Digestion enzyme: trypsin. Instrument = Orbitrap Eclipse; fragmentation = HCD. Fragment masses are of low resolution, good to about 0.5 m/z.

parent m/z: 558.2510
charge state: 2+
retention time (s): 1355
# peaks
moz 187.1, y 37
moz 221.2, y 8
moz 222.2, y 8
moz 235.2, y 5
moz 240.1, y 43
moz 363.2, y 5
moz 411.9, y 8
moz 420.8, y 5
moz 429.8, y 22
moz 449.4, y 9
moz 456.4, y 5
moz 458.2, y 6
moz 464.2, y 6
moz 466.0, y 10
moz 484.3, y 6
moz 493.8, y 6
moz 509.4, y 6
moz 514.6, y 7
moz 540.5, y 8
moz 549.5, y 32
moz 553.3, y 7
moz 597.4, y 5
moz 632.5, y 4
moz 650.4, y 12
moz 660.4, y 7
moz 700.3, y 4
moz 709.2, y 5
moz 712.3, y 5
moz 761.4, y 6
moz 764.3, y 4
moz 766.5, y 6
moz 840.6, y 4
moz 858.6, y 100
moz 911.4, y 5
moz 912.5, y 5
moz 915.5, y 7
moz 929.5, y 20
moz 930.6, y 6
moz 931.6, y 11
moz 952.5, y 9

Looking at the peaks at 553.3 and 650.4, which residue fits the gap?
Taking the difference yields 97.1, in agreement with proline (P), residue mass 97.1.

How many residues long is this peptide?
Number of residues: 10.

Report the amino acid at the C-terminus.
A (alanine).

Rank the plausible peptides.
1) YGMNPHQTPA (99%)

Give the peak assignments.
y2 (187.1) | y5 (553.3) | y6 (650.4) | y9 (952.5) | b2 (221.2) | b6 (700.3) | b8 (929.5) | b8-H2O (911.4) | precursor-H2O++ (549.5) | b8 M+1 (930.6)

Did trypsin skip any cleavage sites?
None present.

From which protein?
Bifunctional purine biosynthesis protein ATIC (Atic, Q9CWJ9), residues 208 to 217.

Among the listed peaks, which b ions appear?
b2, b6 and b8.